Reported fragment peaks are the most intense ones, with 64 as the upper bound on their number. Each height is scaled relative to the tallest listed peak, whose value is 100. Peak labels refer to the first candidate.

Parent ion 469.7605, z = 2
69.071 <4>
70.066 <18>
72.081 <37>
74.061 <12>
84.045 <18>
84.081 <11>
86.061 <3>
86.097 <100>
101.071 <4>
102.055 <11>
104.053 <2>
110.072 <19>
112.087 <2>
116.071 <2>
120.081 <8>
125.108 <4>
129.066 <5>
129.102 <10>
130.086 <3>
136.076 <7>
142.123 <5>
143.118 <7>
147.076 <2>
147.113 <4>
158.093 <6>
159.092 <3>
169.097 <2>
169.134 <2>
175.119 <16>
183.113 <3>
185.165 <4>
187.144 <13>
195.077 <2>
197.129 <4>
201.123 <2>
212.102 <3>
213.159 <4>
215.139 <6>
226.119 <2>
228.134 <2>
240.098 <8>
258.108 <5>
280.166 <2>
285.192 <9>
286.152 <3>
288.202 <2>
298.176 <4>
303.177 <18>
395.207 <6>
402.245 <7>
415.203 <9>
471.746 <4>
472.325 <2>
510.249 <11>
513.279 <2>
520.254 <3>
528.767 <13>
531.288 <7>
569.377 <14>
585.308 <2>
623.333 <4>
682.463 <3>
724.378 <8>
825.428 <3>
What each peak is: 74.06 is imm T, 86.10 is imm L/I, 104.05 is imm M, 112.09 is imm R-17, 120.08 is imm F, 158.09 is y1-17, 175.12 is y1, 187.14 is a2, 197.13 is b2-18, 215.14 is b2, 298.18 is b3-18, 510.25 is y4, 623.33 is y5, 724.38 is y6, 825.43 is y7
Proposed peptides:
1) ITTIGMFR (prob. 0.99)
Elemental formula: C42H71N11O11S
Monoisotopic mass: 937.5055 Da
Precursor error: +1.0 ppm
Explained intensity: 38%
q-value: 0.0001
Protein: GH18 domain-containing protein (NEMVEDRAFT_v1g171613, A7SKK4)
Location: 70-77
Species: Nematostella vectensis

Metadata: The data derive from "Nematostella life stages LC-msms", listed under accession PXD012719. Sample species: Nematostella vectensis. The proteins underwent trypsin digestion. Setup: Q Exactive, HCD.